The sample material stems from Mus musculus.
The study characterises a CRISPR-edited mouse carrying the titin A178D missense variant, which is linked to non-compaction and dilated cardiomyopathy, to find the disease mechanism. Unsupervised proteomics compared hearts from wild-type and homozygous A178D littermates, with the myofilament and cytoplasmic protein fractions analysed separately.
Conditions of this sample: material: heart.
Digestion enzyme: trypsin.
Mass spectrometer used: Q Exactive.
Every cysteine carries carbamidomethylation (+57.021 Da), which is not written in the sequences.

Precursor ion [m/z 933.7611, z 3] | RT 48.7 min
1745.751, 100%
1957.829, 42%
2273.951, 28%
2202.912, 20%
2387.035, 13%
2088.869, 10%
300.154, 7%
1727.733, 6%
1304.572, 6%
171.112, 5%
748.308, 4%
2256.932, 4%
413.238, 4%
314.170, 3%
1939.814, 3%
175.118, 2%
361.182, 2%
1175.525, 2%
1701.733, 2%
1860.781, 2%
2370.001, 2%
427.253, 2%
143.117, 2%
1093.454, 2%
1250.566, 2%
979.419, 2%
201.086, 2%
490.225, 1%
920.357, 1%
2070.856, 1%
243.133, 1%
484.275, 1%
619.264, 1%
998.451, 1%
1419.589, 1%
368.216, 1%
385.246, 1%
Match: VAELLANMPDPTQDEVRGDEEEGER
Reliability: almost certain
Formula: C114H183N33O47S
Calculated mass: 2798.2665 Da
Precursor error: -1.8 ppm
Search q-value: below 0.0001
Protein match: Ryanodine receptor 2 (Ryr2, E9Q401)
Position in protein: 4326-4350
Organism: Mus musculus
Precursor neutral mass: 2798.261 Da
Order not fixed by the main ion series: V1-A2, P11-Q13, V16-R17, G18-D19, G23-E24
Assignments: 143.12 a2, 171.11 b2, 175.12 y1, 201.09 AE internal, 243.13 EL internal, 300.15 b3, 314.17 AEL internal, 361.18 y3, 385.25 a4, 413.24 b4, 427.25 AELL internal, 490.23 y4, 619.26 y5, 748.31 y6, 920.36 y8, 979.42 y17++, 1093.45 y19-NH3++, 1175.53 y10, 1250.57 y22++, 1304.57 y11, 1419.59 y12, 1727.73 y15-H2O, 1745.75 y15, 1860.78 y16, 1939.81 y17-H2O, 1957.83 y17, 2070.86 y18-H2O, 2088.87 y18, 2202.91 y19, 2256.93 y20-NH3, 2273.95 y20, 2370.00 y21-NH3, 2387.04 y21